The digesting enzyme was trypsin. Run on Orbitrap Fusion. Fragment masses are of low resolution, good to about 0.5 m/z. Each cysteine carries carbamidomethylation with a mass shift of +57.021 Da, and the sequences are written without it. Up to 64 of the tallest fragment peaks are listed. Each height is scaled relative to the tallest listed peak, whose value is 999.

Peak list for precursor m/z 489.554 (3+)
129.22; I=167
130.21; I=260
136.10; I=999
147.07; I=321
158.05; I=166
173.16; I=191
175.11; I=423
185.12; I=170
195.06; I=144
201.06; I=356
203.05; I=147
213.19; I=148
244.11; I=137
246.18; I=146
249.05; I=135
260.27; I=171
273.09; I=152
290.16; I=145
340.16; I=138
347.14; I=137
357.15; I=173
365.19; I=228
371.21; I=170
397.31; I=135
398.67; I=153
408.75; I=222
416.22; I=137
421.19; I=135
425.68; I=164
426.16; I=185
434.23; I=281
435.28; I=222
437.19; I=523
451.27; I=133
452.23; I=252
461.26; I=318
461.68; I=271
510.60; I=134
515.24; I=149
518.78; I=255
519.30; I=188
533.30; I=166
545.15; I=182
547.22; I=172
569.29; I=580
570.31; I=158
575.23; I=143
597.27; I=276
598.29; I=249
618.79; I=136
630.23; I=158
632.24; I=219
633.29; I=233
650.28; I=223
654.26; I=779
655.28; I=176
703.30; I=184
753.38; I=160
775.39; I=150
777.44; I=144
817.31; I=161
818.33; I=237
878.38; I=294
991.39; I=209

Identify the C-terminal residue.
Arginine (R).

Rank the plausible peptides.
NLHSPTYGCFDR (prob. 99%)

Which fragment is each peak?
136.10: immonium Y, 158.05: y1-NH3, 175.11: y1, 273.09: y2-NH3, 290.16: y2, 347.14: b3-H2O, 365.19: b3, 434.23: b4-H2O, 437.19: y3, 452.23: b4, 597.27: y4, 650.28: b6, 654.26: y5, 655.28: y5 isotope, 817.31: y6

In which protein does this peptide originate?
Uncharacterized protein (Tery_3614, Q10YI8), residues 58 to 69.

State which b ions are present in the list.
b3, b4 and b6.